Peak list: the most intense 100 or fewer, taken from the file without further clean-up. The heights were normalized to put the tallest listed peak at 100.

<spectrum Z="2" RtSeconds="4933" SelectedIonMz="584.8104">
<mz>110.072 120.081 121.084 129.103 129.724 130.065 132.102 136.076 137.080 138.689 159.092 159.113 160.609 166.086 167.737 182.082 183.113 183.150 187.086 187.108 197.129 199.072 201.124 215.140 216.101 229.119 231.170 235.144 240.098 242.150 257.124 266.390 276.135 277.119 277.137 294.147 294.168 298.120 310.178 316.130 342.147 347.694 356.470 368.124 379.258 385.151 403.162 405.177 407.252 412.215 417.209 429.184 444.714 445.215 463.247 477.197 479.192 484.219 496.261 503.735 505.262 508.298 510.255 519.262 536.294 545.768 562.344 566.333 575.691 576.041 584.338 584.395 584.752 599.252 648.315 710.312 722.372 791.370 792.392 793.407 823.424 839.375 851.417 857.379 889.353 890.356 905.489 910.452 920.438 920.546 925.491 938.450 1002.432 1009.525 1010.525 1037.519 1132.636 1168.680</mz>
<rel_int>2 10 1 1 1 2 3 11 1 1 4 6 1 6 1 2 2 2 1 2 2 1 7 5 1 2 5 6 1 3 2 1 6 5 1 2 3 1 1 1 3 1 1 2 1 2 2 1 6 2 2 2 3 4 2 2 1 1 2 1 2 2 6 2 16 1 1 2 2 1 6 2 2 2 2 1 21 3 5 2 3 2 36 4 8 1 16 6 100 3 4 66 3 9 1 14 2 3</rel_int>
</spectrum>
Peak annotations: y1 = 132.10 | y2 = 231.17 | b2 = 294.17 | b3 = 407.25 | b4 = 536.29 | b5 = 722.37 | b6 = 851.42 | b7 = 938.45 | b8 = 1037.52 | b8²⁺ = 519.26 | b6-H2O²⁺ = 417.21 | b7-H2O = 920.44 | b8-H2O²⁺ = 510.26 | a3 = 379.26 | a4 = 508.30 | a6 = 823.42 | a7 = 910.45 | a8 = 1009.53 | SV-CO internal = 159.11 | SV internal = 187.11 | EW-H2O internal = 298.12 | EW internal = 316.13 | WES-H2O internal = 385.15 | WES internal = 403.16 | imm H = 110.07 | imm W = 159.09 | a8 13C = 1010.53
Plausible peptides:
1. RHIEWESVL	0.99
PTMs: none | Molecular formula: C53H81N15O15 | Calculated mass: 1167.6037 Da | Mass error: +2.2 ppm | Share of listed intensity explained: 62% | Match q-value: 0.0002 | From protein: Catenin delta-1 (CTNND1, O60716) | Position in protein: 519-527 | Neutral mass: 1167.606 Da | Stretches of unproven order: R1-H2

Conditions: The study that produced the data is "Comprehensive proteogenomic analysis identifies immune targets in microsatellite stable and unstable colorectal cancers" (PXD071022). The sample originates from Homo sapiens. The sample: material: primary tumor tissue (colon); clinical group: colorectal adenocarcinoma; extract: HLA class I peptides (W6/32 immunoprecipitation). The peptides under study were measured in the absence of a protease digestion step. Spectra were acquired on Orbitrap Ascend.